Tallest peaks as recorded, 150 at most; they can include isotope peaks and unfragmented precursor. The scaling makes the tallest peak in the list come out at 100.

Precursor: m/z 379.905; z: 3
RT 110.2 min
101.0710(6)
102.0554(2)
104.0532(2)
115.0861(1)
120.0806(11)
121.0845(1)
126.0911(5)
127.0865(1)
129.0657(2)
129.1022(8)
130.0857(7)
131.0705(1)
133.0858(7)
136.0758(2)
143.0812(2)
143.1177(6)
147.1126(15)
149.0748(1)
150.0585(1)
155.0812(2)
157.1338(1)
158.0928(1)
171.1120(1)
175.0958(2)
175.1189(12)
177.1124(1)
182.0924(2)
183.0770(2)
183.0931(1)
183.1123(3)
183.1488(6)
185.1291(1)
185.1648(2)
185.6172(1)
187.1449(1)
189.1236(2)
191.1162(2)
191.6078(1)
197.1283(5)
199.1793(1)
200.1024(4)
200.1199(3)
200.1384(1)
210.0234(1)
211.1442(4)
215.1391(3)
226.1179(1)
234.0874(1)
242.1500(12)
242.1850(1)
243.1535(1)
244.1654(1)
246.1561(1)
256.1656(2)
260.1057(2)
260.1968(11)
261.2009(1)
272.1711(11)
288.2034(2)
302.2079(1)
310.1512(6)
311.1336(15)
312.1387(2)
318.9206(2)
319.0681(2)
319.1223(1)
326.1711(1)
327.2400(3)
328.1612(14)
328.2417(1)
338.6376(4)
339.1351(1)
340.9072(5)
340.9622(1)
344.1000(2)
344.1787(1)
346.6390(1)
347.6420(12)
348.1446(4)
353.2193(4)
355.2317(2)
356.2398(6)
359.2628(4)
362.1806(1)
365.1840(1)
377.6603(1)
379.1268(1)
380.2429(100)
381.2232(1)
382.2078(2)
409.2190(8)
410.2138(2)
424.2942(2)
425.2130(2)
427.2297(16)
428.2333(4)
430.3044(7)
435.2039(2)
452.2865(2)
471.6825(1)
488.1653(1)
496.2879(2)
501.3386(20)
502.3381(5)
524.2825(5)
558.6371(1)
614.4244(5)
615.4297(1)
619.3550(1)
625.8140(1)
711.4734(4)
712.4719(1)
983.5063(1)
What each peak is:
y5	501.3386
b4	427.2297
y1	147.1126
b3-NH3	311.1336
b3	328.1612
internal-AAV	242.1500
y2	260.1968
y1-H2O	129.1022
b4-H2O	409.2190
y1-NH3	130.0857
y4	430.3044
internal-AV-CO	143.1177
a1	101.0710
internal-PL-CO	183.1488
b3-H2O	310.1512
y7++	356.2398
y6	614.4244
internal-VP	197.1283
b5	524.2825
y5 isotope	502.3381
b4 isotope	428.2333
b2	200.1024
y3	359.2628
internal-PLAA	353.2193
y7	711.4734
internal-PL	211.1442
internal-LAAV	355.2317
b2-NH3	183.0770
internal-LAA	256.1656
internal-PLAAV	452.2865
b3-NH3 isotope	312.1387
b2-H2O	182.0924
internal-AA	143.0812
a5	496.2879
y6 isotope	615.4297
internal-LA-CO	157.1338
y2 isotope	261.2009
b6-H2O	619.3550
y2-H2O	242.1850
y7 isotope	712.4719
internal-LA	185.1291
internal-AV	171.1120
internal-AA-CO	115.0861
internal-AAV isotope	243.1535
Candidate sequences: {"QAQVPLAAVIK": "very high, 99%"}
Mods: none
Formula: C52H92N14O14
Calculated monoisotopic mass: 1136.6917 Da
Explained intensity: 47%
Backbone bonds with an ion: 9 of 10
Protein: Protein transport protein Sec24C (SEC24C, P53992)
Taxon: Homo sapiens
Neutral mass: 1136.693 Da

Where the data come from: The sample was taken from Homo sapiens. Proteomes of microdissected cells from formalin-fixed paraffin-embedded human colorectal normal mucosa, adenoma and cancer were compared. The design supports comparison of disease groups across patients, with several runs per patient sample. Recorded for this sample: material: colorectal tissue, microdissected cells (FFPE); clinical group: adenoma. Digested with trypsin. Method used for fragmentation: HCD.